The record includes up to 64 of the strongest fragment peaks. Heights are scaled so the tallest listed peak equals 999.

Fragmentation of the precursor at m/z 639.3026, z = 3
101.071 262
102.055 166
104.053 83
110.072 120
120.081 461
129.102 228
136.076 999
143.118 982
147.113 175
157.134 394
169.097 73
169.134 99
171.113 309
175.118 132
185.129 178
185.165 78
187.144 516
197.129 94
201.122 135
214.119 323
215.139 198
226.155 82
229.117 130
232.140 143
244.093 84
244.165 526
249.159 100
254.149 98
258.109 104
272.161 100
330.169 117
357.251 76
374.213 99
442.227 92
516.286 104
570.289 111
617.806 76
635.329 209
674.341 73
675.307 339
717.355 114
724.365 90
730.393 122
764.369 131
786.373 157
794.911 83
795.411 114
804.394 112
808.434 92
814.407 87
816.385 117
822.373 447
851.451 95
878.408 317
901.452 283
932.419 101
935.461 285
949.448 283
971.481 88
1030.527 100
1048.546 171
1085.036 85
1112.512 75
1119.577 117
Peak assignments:
- 101.071: immonium Q
- 102.055: immonium E
- 104.053: immonium M
- 120.081: immonium F
- 129.102: y1-18
- 136.076: immonium Y
- 147.113: y1
- 157.134: a2
- 185.129: b2
- 226.155: y2-18
- 244.165: y2
- 357.251: y3
- 442.227: b4
- 570.289: b5
- 635.329: y5
- 717.355: b6
- 764.369: y6
- 786.373: b7-18
- 804.394: b7
- 814.407: y7-64
- 878.408: y7
- 932.419: y8-17
- 949.448: y8
- 1112.512: y9
Top hit: ALQEQFSYANEMM(ox)IPK
Estimated confidence: 0.55
Lower-ranked matches: ALQEQFSYANEM(ox)MIPK, probability 0.45
The doubt is over which residue is modified.
Observed mass: 1914.886 Da
Looks chimeric with: GLTIDLSEGKGEPHALLFGEDQAR [z=4] - b2 171.113, y1 175.118, b3 272.161, y3 374.213, y6 675.307, y7 822.373, y8 935.461, y9 1048.546, y10 1119.577

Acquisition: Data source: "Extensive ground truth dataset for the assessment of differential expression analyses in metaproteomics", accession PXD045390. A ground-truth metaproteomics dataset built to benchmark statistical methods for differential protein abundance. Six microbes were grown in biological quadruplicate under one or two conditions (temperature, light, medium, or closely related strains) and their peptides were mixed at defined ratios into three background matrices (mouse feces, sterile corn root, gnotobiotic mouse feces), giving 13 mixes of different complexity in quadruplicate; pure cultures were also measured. The peptides result from digestion with trypsin. Fragmentation by HCD; spectra measured on Orbitrap Exploris 480.